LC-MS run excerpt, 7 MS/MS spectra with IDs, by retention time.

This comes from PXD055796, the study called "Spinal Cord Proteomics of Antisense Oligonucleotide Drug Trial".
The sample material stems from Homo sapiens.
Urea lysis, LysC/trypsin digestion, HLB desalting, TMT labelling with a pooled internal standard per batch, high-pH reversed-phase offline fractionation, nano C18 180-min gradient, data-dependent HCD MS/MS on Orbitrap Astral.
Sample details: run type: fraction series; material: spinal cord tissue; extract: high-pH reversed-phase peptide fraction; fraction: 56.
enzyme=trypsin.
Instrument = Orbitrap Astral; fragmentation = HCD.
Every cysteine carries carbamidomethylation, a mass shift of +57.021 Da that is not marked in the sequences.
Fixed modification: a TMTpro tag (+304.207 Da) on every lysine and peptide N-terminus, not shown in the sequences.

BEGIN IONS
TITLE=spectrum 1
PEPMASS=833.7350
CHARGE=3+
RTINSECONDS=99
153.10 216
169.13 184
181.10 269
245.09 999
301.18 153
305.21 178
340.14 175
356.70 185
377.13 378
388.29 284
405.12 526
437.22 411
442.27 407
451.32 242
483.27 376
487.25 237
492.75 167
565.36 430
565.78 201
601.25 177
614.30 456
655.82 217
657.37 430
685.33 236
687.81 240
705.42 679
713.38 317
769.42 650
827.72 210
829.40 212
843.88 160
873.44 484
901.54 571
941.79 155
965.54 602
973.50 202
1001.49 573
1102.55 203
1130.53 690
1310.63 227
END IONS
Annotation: int(PM(+15.99)) (245.09), whole tag (305.21), y3²⁺ (356.70), int(PM(+15.99)C) (405.12), b5²⁺ (437.22), b1 (442.27), y1 (451.32), y6²⁺ (483.27), y2 (565.36), b7²⁺ (565.78), int(PM(+15.99)CPV) (601.25), b8²⁺ (614.30), b3 (657.37), y9²⁺ (685.33), b9²⁺ (687.81), y4-CH4SO (705.42), y4 (769.42), prec-H2O³⁺ (827.72), b5 (873.44), y6-CH4SO (901.54), y6 (965.54), a6 (973.50), b6 (1001.49), a7 (1102.55), b7 (1130.53), b9-CH4SO (1310.63)
Peptide: HSQTDQEPM(+15.99)CPVGM(+15.99)NK
Probability: 0.99

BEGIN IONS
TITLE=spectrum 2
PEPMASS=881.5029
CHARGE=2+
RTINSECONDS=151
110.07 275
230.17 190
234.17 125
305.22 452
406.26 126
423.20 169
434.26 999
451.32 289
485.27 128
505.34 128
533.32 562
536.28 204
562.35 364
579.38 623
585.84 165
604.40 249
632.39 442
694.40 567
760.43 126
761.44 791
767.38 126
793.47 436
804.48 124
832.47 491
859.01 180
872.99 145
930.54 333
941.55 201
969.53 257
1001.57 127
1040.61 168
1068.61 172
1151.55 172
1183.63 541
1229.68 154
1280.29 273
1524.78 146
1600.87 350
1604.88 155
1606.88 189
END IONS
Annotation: immonium H (110.07), whole tag (305.22), a1 (406.26), int(AHVD) (423.20), b1 (434.26), y1 (451.32), b6²⁺ (485.27), a2 (505.34), b2 (533.32), y2-NH3 (562.35), y2 (579.38), a3 (604.40), b3 (632.39), y3 (694.40), b4 (761.44), y4 (793.47), a5 (804.48), b5 (832.47), prec-NH3²⁺ (872.99), y5 (930.54), b6 (969.53), y6 (1001.57), b7 (1068.61), b8 (1183.63), y8 (1229.68)
Peptide: EVVEAHVDQK
Probability: 0.99

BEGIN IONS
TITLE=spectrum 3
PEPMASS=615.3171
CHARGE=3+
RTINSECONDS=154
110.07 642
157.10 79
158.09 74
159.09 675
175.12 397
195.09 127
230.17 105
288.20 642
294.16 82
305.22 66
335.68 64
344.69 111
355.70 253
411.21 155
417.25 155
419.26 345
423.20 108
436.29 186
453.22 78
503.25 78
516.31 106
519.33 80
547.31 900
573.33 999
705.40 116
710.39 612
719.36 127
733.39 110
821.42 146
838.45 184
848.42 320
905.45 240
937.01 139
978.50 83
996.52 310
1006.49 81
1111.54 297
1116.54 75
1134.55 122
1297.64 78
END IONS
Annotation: immonium H (110.07), int(GV) (157.10), y1-NH3 (158.09), immonium W (159.09), y1 (175.12), int(HG) (195.09), y2 (288.20), int(HGV) (294.16), whole tag (305.22), y6²⁺ (355.70), y7-NH3²⁺ (411.21), y3 (417.25), b1 (419.26), int(HGVE) (423.20), y4 (516.31), a2 (519.33), b2 (547.31), y5 (573.33), a3 (705.40), y6 (710.39), b3 (733.39), y7-NH3 (821.42), y7 (838.45), b4 (848.42), b5 (905.45), y9-H2O (978.50), y9 (996.52), b6 (1006.49), y10 (1111.54), b7-H2O (1116.54), b7 (1134.55), y11 (1297.64)
Peptide: NQWDGTQHGVELR
Probability: 0.99

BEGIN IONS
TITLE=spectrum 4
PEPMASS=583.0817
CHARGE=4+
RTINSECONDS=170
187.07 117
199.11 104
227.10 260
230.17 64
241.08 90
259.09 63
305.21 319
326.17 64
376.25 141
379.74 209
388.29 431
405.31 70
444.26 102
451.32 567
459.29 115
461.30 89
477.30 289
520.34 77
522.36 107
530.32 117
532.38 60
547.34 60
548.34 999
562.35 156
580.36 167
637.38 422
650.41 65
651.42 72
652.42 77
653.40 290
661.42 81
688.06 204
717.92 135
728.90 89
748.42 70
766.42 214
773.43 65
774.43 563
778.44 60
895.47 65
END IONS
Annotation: int(EG) (187.07), int(PE-CO) (199.11), int(PE) (227.10), int(EE-H2O) (241.08), int(EE) (259.09), whole tag (305.21), int(PEV) (326.17), b1 (376.25), y1 (451.32), b2-H2O (459.29), b2 (477.30), a3 (520.34), b3-H2O (530.32), int(VK) (532.38), b3 (548.34), y2-H2O (562.35), y2 (580.36), y3 (637.38), b7²⁺ (653.40), int(EVK) (661.42), b8²⁺ (717.92), y7²⁺ (728.90), y4-H2O (748.42), y4 (766.42), b5 (774.43), y8²⁺ (778.44), y5 (895.47)
Peptide: ATAPEVKEEEGEK
Probability: 0.99

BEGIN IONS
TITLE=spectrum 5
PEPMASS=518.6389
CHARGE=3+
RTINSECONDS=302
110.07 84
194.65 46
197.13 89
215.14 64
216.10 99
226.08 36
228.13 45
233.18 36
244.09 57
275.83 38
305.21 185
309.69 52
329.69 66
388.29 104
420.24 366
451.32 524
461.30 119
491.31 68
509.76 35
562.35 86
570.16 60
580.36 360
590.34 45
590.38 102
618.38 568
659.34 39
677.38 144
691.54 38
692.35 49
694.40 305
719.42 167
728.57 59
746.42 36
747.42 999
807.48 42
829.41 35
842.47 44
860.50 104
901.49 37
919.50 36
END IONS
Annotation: int(NE-CO) (216.10), int(NE-H2O) (226.08), int(IN) (228.13), int(NE) (244.09), whole tag (305.21), b1 (420.24), y1 (451.32), a2 (491.31), y2-H2O (562.35), y2 (580.36), a3 (590.38), b3 (618.38), y3-NH3 (677.38), y3 (694.40), a4 (719.42), b4 (747.42), y4 (807.48), b5 (860.50), y5-NH3 (919.50)
Peptide: DVVEINEK
Probability: 0.99

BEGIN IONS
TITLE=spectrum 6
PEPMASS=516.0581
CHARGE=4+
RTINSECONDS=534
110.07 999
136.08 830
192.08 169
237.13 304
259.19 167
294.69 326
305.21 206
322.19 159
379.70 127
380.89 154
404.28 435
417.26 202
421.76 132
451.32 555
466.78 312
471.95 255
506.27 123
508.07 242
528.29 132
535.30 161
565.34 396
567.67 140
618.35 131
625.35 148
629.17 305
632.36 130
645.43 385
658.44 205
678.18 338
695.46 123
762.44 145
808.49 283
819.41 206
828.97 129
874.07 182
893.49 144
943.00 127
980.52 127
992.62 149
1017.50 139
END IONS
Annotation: immonium H (110.07), immonium Y (136.08), int(HV) (237.13), y2²⁺ (294.69), whole tag (305.21), int(LAH) (322.19), y8³⁺ (380.89), b1 (404.28), y1 (451.32), y6²⁺ (466.78), y7²⁺ (535.30), b7²⁺ (565.34), b3 (645.43), y4 (762.44), b4 (808.49), b6 (992.62)
Peptide: VIQYLAHVASSHK
Probability: 0.99

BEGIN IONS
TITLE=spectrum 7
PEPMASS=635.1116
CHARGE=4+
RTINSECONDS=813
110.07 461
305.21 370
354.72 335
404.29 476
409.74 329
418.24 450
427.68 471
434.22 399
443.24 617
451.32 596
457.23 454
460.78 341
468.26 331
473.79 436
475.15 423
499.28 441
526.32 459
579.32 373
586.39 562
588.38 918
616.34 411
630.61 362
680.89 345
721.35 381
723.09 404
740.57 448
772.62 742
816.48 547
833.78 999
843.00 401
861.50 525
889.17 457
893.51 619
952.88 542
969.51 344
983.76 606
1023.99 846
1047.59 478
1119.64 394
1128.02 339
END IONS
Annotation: immonium H (110.07), whole tag (305.21), b1 (404.29), y1 (451.32), b3-H2O (586.39), y2 (588.38), prec-H2O⁴⁺ (630.61), y8²⁺ (680.89), y4 (861.50), b6 (893.51), y5 (1047.59)
Peptide: VLSMTGVGQTLVWCLHK
Probability: 0.90